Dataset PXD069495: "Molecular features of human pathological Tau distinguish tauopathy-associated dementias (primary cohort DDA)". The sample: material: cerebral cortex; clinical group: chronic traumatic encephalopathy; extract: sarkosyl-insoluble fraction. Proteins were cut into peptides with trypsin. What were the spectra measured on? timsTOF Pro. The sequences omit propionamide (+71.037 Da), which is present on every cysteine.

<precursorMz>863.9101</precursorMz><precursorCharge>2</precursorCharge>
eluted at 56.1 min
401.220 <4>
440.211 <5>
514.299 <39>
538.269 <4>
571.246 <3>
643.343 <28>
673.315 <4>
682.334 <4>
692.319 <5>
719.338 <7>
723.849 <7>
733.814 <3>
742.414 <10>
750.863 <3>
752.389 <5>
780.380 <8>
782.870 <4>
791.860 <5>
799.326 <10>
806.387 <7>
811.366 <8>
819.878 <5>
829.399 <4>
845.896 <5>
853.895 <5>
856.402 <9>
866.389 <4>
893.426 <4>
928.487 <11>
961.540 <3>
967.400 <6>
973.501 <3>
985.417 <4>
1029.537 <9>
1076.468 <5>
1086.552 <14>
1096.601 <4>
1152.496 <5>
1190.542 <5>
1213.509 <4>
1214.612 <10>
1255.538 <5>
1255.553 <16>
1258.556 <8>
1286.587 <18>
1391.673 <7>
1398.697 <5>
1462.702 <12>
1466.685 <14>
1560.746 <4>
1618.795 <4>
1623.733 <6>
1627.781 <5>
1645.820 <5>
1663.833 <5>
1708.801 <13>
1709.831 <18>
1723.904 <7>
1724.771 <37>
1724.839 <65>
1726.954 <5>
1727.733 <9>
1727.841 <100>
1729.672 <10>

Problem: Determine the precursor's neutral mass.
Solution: It comes to 1725.806 Da, via (m/z − 1.00728) × 2.

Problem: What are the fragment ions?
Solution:
514.299 → y4+
643.343 → y5+ +E
742.414 → y6+ +V
928.487 → y7+ +W
1029.537 → y8+ +T
1086.552 → y9+ +G
1214.612 → y10+ +Q
1462.702 → y12+ +TM(+15.99)
799.326 → b7+
985.417 → b8+ +W
1213.509 → b10+ +VE
1398.697 → y12-CH4SO+
967.400 → b8-H2O+

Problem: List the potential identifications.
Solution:
* TYTM(+15.99)QGTWVEPELR - very strong, 99%